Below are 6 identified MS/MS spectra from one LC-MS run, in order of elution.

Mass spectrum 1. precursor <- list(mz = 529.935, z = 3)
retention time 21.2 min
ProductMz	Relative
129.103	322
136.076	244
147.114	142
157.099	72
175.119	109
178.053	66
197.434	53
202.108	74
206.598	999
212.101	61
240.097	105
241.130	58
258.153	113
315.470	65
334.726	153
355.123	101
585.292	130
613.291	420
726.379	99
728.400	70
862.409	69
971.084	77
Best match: TRPEELTQEDIEK
Confidence: 0.90
Monoisotopic mass: 1586.7788 Da
Fragment ions:
* 613.291 = b5
* 129.103 = y1-H2O
* 147.114 = y1
* 258.153 = b2
* 726.379 = b6
* 862.409 = y7
* 241.130 = b2-NH3

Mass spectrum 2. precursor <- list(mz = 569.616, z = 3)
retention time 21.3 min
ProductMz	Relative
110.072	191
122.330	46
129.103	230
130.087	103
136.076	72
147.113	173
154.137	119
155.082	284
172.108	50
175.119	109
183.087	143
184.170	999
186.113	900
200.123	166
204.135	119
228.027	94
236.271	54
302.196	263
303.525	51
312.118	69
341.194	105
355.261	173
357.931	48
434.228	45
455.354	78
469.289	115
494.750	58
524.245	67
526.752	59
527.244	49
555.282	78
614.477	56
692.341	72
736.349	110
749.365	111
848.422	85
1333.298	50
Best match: QAEVNIGM[Oxidation]VGHVDHGK
Confidence: 0.99
Monoisotopic mass: 1705.8206 Da
Fragment ions:
* 129.103 = y1-H2O
* 110.072 = H immonium
* 147.113 = y1
* 204.135 = y2
* 749.365 = y7
* 341.194 = y3
* 130.087 = y1-NH3
* 848.422 = y8
* 555.282 = y5
* 692.341 = y6
* 312.118 = b3-NH3
* 524.245 = b5-H2O
* 526.752 = y10 2+
* 494.750 = y10-CH4SO 2+
* 172.108 = a2

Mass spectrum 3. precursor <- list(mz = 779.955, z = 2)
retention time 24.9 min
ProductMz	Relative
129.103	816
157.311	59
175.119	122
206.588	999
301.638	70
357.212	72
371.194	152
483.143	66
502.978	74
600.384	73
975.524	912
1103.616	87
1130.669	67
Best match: IKDVKPYDNVVIR
Confidence: 0.90
Monoisotopic mass: 1557.8879 Da
Fragment ions:
* 975.524 = y8
* 175.119 = y1
* 1103.616 = y9
* 600.384 = y5
* 357.212 = b3

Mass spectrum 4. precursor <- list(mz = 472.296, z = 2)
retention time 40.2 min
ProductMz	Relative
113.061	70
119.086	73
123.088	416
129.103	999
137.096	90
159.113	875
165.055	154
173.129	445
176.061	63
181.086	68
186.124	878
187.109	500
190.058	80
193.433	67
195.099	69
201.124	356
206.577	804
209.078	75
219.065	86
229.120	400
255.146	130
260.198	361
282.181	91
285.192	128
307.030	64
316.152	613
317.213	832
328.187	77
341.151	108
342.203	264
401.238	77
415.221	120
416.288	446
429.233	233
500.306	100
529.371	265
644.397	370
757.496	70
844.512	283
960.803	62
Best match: VSLDLVGKI
Confidence: 0.99
Monoisotopic mass: 942.5750 Da
Fragment ions:
* 159.113 = a2
* 317.213 = y3
* 316.152 = int SLD
* 187.109 = b2
* 416.288 = y4
* 644.397 = y6
* 260.198 = y2
* 844.512 = y8
* 529.371 = y5
* 342.203 = int LDL
* 429.233 = int SLDL
* 285.192 = int VGK
* 415.221 = b4
* 282.181 = b3-H2O
* 328.187 = int DLV
* 757.496 = y7

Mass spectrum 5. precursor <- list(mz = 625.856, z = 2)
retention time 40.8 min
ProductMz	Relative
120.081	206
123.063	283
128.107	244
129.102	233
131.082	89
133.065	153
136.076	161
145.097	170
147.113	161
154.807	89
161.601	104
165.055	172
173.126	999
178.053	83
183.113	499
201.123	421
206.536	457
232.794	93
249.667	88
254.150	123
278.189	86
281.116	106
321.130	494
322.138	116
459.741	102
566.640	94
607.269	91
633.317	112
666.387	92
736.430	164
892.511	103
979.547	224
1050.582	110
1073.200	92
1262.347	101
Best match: VTASGVFTDIIK
Confidence: 0.90
Monoisotopic mass: 1249.6918 Da
Fragment ions:
* 173.126 = a2
* 183.113 = b2-H2O
* 201.123 = b2
* 129.102 = y1-H2O
* 979.547 = y9
* 120.081 = F immonium
* 736.430 = y6
* 147.113 = y1
* 254.150 = b3-H2O
* 1050.582 = y10
* 892.511 = y8

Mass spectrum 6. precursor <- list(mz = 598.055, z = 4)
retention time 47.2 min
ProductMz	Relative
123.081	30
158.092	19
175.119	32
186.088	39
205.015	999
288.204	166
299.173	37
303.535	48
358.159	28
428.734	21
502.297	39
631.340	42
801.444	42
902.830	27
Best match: NAIIDEIVSTM[Oxidation]QEQGLEVDIR
Confidence: 0.90
Monoisotopic mass: 2388.1843 Da
Fragment ions:
* 288.204 = y2
* 631.340 = y5
* 801.444 = y7
* 502.297 = y4
* 186.088 = b2
* 299.173 = b3
* 175.119 = y1
* 358.159 = int IDE
* 158.092 = a2

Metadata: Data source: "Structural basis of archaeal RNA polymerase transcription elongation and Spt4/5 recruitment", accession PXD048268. The sample is from Pyrococcus furiosus. His-tag pulldown on MagneHis beads from lysed cells, acetone precipitation, SDS-PAGE with 23 gel slices, in-gel trypsin digestion, C18 nanoLC, Q Exactive HF DDA Top30; Mascot-merged results per lane. Experimental condition: material: His-tag affinity eluate from cell lysate; genotype: His-tagged rpoD (RNA polymerase subunit D); treatment: pulldown bait: His-tagged RNA polymerase; time: 12 hours growth; medium: half-strength SME with yeast extract, peptone, pyruvate; setting: 95 °C, anaerobic. Protein digestion was performed with trypsin. Mass spectrometer: Q Exactive HF.